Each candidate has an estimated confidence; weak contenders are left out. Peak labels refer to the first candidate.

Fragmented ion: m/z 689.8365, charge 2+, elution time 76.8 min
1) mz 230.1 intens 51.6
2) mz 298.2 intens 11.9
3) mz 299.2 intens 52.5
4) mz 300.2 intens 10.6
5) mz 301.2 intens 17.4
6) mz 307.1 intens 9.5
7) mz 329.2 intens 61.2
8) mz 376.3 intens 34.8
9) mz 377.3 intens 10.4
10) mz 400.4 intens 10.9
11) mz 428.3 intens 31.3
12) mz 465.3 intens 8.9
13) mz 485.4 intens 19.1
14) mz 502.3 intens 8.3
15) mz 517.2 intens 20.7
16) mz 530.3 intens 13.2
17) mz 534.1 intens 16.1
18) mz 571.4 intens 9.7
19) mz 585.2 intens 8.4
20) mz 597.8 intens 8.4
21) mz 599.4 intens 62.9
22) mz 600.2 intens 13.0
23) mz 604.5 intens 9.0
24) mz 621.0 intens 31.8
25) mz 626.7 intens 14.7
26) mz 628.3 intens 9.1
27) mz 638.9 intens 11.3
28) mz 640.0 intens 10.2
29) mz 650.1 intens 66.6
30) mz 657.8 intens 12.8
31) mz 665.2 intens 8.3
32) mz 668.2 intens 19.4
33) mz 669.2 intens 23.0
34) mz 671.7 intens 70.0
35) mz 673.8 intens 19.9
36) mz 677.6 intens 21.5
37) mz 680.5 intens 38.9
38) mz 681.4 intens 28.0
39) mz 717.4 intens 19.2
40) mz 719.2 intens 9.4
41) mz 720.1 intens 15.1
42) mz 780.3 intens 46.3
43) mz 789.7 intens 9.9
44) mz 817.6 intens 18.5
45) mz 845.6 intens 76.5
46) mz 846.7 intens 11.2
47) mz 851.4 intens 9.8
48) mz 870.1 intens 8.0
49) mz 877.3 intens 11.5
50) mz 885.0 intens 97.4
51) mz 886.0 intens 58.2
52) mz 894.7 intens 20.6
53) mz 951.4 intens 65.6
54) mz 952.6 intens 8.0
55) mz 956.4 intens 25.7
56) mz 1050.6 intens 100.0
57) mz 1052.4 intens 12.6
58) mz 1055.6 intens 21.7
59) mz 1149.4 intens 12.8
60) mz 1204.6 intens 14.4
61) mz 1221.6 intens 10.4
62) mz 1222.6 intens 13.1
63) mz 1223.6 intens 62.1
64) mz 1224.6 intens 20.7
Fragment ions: 301.2 (a1); 307.1 (y2-NH3); 329.2 (b1); 400.4 (a2); 428.3 (b2); 485.4 (b3); 534.1 (y4); 571.4 (a4); 599.4 (b4); 600.2 (b4 13C); 680.5 (precursor-H2O++); 780.3 (y6); 845.6 (b6); 846.7 (b6 13C); 951.4 (y8); 952.6 (y8 13C); 1050.6 (y9); 1055.6 (b8); 1204.6 (b9)
Candidates:
1. [+229.1629]-VVGNPC[+45.9877]PIC[+45.9877]R (0.99)
Mods: a TMT 6/10/11-plex tag on the N-terminus, methylthio (MMTS) blocking on C6 and methylthio (MMTS) blocking on C9; Precursor mass error: -0.6 ppm; Matched intensity: 38%; Cleavages seen: 7 of 9; From protein: Small ribosomal subunit protein mS40 (MRPS18B, Q9Y676); Residues: 100-109; Precursor neutral mass: 1377.658 Da; Order not shown by the fragments: P5-C6, P7-I8

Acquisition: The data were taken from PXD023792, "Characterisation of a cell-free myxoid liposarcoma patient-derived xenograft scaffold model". The sample was prepared from Homo sapiens. For digestion, trypsin was used. Instrument = Orbitrap Fusion; fragmentation = CID. The fragment scans are low resolution (about ±0.5 m/z).